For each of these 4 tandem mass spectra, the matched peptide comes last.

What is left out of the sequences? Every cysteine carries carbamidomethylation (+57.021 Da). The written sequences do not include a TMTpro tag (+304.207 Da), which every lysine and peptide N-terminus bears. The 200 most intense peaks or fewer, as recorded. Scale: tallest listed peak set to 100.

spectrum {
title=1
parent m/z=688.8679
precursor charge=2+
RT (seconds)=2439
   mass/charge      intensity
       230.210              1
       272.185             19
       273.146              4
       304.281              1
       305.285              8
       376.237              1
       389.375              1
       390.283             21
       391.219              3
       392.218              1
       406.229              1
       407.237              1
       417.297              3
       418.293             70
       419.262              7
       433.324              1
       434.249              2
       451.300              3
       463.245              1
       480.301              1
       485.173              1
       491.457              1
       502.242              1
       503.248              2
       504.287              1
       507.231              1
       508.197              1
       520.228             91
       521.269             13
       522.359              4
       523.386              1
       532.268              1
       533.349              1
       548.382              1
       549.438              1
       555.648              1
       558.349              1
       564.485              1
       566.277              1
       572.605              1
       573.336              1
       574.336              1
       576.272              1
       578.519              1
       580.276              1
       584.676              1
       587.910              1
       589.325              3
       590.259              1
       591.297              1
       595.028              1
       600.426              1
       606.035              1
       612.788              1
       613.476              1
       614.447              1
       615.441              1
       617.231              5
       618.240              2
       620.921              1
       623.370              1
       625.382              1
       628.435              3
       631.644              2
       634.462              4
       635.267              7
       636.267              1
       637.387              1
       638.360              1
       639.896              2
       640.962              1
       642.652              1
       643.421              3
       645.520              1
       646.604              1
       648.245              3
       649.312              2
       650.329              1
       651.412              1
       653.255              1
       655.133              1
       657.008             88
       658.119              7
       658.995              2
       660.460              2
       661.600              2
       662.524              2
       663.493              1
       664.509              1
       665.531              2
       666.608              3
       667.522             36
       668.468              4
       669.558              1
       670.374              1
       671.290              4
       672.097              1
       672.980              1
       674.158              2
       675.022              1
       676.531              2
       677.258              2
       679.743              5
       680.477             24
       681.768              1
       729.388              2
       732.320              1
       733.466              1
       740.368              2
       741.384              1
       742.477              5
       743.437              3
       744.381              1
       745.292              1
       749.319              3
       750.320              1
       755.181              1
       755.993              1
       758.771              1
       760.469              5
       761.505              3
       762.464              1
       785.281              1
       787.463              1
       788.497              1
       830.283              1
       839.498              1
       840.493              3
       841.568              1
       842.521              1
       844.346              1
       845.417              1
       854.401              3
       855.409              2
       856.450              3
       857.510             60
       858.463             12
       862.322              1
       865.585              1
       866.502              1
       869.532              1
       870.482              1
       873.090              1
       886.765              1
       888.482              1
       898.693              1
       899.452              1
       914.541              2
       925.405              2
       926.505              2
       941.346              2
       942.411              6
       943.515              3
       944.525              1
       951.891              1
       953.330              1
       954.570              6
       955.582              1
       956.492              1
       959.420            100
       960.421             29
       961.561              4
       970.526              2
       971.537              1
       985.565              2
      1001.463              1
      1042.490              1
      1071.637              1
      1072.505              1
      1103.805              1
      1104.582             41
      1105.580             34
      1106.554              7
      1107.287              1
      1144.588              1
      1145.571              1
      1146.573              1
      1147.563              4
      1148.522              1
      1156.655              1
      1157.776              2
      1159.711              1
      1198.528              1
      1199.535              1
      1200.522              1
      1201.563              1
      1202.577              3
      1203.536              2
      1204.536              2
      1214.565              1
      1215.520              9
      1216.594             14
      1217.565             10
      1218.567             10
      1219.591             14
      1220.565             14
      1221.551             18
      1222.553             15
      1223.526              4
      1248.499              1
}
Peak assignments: y5+ (520.23), y6+ +N(+0.98) (635.27), y7+ +N (749.32), y9+ +PL (959.42), b1+ +I (418.29), b3+ +PL (628.44), b4+ +N (742.48), b5+ +N(+0.98) (857.51), b6+ +G (914.54), b7+ +A (985.57), b9+ +GC (1202.58), y9-NH3+ (942.41), b5-H2O+ (839.50), b5-NH3+ (840.49), a3+ (600.43), y6+ isotope (636.27), y7+ isotope (750.32), y9+ isotope (960.42)
Candidates:
1) IPLNN(+0.98)GAGCR: very strong

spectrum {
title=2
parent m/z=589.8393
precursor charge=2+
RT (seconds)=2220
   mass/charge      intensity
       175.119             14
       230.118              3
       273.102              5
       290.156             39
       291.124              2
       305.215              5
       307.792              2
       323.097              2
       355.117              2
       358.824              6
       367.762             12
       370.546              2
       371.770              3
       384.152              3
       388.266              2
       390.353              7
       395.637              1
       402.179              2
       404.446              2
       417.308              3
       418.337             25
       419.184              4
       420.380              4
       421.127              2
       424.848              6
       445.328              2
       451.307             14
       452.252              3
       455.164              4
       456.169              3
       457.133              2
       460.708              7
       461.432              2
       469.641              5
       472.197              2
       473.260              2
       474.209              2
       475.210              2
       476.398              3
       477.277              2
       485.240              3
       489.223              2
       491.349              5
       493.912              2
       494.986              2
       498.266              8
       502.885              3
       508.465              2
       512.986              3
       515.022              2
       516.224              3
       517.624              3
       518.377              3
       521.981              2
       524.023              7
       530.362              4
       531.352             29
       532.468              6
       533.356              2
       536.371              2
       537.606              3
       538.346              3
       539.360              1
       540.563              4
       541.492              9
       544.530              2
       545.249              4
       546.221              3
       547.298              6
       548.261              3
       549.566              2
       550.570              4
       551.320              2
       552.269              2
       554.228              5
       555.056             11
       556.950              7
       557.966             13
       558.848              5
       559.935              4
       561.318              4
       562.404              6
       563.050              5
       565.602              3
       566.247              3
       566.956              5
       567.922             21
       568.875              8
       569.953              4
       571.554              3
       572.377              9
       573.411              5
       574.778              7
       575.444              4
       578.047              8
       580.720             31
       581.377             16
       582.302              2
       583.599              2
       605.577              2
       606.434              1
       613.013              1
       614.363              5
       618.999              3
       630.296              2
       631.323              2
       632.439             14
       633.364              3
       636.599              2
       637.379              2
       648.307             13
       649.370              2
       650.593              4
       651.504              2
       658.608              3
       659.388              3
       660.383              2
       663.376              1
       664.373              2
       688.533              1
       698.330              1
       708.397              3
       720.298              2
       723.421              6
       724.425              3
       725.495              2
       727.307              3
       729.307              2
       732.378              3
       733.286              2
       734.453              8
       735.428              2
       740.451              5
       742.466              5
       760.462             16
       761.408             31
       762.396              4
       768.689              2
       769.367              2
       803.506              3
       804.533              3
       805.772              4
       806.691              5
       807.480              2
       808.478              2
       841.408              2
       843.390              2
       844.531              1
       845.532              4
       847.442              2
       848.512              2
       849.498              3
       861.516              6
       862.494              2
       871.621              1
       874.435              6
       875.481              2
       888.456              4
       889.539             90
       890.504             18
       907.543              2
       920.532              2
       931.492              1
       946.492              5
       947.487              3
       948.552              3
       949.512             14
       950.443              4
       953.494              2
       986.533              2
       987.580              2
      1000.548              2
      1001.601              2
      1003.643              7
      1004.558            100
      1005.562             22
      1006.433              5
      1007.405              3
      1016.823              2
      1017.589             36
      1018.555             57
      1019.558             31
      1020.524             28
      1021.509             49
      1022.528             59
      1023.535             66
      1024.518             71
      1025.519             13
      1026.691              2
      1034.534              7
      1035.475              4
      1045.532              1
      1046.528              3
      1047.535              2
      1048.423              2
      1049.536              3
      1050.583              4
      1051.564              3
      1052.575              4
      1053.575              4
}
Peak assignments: y1+ +R (175.12), y2+ +N(+0.98) (290.16), y3+ +E (419.18), y5+ +TQ (648.31), y6+ +L (761.41), b3+ +LLT (632.44), b4+ +Q (760.46), b5+ +E (889.54), b6+ +N(+0.98) (1004.56), y3-NH3+ (402.18), y5-H2O+ (630.30), b4-H2O+ (742.47), b6-H2O+ (986.53), tag ion (305.22), b6+ isotope (1005.56)
Candidates:
1) LLTQEN(+0.98)R: very strong

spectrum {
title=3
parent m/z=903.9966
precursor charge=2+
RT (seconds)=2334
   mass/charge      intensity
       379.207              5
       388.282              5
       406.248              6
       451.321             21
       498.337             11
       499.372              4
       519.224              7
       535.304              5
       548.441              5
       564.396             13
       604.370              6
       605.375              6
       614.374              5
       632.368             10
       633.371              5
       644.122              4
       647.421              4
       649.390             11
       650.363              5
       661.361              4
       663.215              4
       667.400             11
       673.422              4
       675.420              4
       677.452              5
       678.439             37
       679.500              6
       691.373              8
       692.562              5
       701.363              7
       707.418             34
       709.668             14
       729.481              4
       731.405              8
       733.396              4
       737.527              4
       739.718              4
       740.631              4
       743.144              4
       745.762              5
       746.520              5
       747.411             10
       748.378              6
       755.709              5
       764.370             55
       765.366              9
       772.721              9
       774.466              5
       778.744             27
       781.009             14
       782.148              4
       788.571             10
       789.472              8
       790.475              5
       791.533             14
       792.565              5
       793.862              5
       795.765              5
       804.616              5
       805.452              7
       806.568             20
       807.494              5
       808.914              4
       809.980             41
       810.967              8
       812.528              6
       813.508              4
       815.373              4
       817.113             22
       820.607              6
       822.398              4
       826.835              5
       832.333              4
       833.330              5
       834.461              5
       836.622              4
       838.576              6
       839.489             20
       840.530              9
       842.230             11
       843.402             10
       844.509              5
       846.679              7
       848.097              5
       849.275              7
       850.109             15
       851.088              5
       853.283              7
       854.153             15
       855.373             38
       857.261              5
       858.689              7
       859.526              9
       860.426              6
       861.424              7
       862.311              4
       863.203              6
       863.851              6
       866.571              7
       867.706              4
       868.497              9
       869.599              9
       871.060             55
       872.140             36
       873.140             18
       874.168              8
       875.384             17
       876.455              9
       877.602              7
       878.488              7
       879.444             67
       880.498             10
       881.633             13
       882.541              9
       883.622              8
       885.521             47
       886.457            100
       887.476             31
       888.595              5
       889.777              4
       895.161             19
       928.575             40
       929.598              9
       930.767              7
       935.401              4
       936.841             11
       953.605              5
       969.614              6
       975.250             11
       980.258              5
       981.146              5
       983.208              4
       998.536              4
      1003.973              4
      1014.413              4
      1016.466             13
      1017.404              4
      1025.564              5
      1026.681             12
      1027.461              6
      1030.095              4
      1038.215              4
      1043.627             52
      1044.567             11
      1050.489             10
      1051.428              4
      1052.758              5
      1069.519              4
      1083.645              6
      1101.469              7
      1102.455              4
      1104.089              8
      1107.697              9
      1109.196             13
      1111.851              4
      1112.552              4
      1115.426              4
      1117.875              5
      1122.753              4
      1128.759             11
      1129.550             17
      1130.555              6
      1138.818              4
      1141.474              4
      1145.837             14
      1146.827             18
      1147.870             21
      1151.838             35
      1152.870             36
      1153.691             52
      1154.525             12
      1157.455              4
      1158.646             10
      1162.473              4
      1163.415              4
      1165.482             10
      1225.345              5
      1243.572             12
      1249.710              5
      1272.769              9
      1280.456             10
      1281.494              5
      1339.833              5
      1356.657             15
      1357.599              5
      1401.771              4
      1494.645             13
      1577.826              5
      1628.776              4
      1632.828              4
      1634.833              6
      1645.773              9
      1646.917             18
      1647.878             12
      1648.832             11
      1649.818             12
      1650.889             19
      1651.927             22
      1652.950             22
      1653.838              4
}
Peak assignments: y1+ +K (451.32), y2+ +L (564.40), y3+ +N (678.44), y4+ +I (791.53), y5+ +H (928.58), y6+ +D (1043.63), y7+ +N(+0.98) (1158.65), y9+ +EN (1401.77), y9++ (701.36), b1+ +T (406.25), b2+ +E (535.30), b4+ +NN(+0.98) (764.37), b6+ +DH (1016.47), b7+ +I (1129.55), b8+ +N (1243.57), b9+ +L (1356.66), y6-H2O+ (1025.56), b5-H2O+ (861.42), b7-NH3+ (1112.55), b4+ isotope (765.37), b7+ isotope (1130.56)
Candidates:
1) TENN(+0.98)DHINLK: very strong

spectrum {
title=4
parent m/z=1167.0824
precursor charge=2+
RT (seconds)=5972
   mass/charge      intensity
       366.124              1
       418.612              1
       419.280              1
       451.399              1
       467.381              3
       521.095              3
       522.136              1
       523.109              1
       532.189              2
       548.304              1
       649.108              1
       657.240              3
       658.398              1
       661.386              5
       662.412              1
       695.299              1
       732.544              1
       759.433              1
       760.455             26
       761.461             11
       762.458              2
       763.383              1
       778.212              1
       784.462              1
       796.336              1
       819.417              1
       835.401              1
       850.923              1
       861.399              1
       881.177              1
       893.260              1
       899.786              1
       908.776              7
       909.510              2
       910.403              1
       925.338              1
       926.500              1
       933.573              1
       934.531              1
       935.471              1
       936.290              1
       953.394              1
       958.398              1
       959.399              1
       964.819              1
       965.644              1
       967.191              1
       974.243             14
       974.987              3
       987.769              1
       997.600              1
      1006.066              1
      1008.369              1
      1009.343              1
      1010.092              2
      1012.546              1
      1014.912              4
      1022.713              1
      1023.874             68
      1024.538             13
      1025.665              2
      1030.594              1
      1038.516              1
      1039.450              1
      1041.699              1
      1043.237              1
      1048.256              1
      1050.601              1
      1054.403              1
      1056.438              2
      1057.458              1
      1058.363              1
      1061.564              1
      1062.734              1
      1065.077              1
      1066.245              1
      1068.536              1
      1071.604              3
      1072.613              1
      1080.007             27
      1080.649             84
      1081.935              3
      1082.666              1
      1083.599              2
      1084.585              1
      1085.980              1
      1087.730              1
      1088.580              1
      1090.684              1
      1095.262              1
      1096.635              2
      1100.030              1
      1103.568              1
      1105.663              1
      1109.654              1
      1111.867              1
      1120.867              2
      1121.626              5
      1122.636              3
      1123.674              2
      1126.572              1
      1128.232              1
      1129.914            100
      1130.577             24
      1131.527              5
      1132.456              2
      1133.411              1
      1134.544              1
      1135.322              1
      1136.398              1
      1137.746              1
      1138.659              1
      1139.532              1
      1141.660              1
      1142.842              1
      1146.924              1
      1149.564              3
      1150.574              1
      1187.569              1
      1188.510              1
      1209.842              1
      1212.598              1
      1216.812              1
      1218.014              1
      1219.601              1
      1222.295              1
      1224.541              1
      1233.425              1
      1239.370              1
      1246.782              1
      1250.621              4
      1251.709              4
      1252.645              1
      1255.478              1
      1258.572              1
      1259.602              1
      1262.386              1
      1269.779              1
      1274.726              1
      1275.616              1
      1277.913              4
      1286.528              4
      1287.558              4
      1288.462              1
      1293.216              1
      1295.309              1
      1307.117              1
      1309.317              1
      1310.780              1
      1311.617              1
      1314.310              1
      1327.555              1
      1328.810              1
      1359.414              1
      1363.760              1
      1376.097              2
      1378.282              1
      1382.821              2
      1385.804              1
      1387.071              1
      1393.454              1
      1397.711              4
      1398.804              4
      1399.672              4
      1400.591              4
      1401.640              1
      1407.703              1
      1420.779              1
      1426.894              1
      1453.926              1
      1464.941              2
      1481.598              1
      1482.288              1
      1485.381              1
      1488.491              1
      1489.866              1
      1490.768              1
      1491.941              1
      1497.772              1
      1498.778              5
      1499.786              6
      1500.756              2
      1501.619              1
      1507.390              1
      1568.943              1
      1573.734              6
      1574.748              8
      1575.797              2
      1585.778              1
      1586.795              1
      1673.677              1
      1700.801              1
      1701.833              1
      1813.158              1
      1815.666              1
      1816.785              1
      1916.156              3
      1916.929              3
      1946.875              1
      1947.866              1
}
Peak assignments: y8+ (835.40), y14+ (1573.73), b3+ +NLE (661.39), b4+ +V (760.46), b7+ +PTY (1121.63), b8+ +E (1250.62), b9+ +F (1397.71), b10+ +T (1498.78), b11+ +S (1585.78), b12+ +D (1700.80), b14+ +DM (1946.88), b4+ isotope (761.46), b4+ 2nd isotope (762.46), b7+ isotope (1122.64), b10+ isotope (1499.79), y14+ isotope (1574.75), b11+ isotope (1586.80), b14+ isotope (1947.87)
Candidates:
1) NLEVPTYEFTSDDMVIVG: strong

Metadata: The sample was taken from Homo sapiens. Proteins were digested with trypsin. Run on Orbitrap Eclipse, fragmented with CID.